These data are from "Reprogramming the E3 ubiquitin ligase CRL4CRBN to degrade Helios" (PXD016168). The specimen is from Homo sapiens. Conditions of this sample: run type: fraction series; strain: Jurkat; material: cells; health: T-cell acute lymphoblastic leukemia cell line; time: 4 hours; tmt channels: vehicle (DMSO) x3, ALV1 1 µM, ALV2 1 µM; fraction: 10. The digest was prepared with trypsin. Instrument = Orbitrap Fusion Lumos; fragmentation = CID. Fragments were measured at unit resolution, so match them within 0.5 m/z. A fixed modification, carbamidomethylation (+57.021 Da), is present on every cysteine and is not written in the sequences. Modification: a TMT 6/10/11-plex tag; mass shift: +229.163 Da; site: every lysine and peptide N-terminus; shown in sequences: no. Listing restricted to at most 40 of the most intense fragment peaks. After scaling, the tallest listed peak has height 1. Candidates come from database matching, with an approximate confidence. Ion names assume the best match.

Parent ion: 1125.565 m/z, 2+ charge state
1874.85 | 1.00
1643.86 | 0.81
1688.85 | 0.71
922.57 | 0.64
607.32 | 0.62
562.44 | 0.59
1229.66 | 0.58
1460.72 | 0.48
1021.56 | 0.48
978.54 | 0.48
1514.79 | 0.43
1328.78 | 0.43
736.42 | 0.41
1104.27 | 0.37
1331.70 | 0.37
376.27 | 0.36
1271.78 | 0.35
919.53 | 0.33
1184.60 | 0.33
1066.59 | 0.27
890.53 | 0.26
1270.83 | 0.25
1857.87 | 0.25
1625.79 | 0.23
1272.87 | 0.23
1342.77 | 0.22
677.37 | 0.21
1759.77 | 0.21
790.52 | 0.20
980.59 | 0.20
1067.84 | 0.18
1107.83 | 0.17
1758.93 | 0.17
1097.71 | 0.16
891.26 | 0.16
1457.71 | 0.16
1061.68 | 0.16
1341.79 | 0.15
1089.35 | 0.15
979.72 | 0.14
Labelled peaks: 376.27 (y1 +K); 562.44 (y3 +AD); 677.37 (y4 +D); 790.52 (y5 +L); 919.53 (y6 +E); 1066.59 (y7 +F); 1229.66 (y8 +Y); 1328.78 (y9 +V); 1457.71 (y10 +E); 1514.79 (y11 +G); 1643.86 (y12 +E); 1758.93 (y13 +D); 1857.87 (y14 +V); 607.32 (b3 +YVD); 736.42 (b4 +E); 922.57 (b6 +GE); 1021.56 (b7 +V); 1184.60 (b8 +Y); 1331.70 (b9 +F); 1460.72 (b10 +E); 1688.85 (b12 +LD); 1759.77 (b13 +A); 1874.85 (b14 +D); 1625.79 (y12-H2O)
Proposed peptides:
#1 YVDEGEVYFELDADK (very high)
PTMs: only the fixed ones
Share of listed intensity explained: 74%
Protein match: Sister chromatid cohesion protein DCC1 (DSCC1, Q9BVC3)
Protein positions: 253-267
Precursor neutral mass: 2249.115 Da
Residues the ladder does not order: none